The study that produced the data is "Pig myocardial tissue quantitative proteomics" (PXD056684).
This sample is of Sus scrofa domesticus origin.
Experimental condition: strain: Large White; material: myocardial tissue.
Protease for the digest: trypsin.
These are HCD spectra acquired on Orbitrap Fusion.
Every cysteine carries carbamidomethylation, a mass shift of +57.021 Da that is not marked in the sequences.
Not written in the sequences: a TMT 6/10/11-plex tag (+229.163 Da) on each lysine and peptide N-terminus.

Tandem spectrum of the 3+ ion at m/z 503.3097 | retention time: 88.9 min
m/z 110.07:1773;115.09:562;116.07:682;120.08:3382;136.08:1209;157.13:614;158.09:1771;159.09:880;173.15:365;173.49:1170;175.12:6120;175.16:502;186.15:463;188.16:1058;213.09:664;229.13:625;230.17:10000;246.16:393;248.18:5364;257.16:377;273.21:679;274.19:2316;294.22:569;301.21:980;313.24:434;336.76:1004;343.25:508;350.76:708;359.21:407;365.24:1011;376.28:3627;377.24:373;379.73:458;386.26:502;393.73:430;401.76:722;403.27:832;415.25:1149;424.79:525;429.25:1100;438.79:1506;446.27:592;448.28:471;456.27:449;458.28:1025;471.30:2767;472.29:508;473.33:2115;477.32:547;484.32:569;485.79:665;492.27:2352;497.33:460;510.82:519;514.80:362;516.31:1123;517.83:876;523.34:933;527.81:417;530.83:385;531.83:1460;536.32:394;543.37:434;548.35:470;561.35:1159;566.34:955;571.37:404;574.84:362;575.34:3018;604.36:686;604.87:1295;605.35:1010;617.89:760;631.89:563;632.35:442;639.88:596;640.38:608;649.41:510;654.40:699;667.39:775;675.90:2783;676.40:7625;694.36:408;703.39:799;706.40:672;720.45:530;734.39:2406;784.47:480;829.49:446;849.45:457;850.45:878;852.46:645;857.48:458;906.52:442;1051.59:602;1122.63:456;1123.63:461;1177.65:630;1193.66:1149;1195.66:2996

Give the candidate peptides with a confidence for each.
#1 AFKAWSLAR - 0.99

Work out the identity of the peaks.
120.08 imm F; 158.09 y1-NH3; 159.09 imm W; 175.12 y1; 229.13 y2-NH3; 230.17 whole tag; 246.16 y2; 273.21 a1; 301.21 b1; 403.27 b3++; 429.25 y4-NH3; 438.79 b4++; 446.27 y4; 448.28 b2; 530.83 y7++; 531.83 b5++; 566.34 b6-H2O++; 575.34 b6++; 604.36 y8++; 631.89 b7++; 632.35 y5; 703.39 y6

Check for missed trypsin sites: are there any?
Missed cleavages: 1; C-terminal to K3.

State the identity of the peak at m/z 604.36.
Peak at m/z 604.36, assigned y8++: the last 8 residues (FKAWSLAR), charge 2+.